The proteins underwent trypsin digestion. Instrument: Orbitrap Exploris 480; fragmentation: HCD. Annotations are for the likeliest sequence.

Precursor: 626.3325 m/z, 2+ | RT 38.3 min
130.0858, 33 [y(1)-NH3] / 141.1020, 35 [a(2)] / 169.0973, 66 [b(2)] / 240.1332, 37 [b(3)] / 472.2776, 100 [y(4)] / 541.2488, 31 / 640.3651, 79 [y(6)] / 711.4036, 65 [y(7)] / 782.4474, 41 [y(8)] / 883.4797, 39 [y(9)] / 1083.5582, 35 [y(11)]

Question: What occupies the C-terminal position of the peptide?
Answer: Lysine, i.e. K.

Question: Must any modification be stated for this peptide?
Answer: No.

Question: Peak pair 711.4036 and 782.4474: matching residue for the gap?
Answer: Subtraction gives 71.0438, which matches the residue mass of alanine (A) (71.0371).

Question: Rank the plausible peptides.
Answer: APAETAAPAPVEK, probability 0.99

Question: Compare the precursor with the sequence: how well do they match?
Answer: A theoretical m/z of 626.3326 puts the error at -0.2 ppm.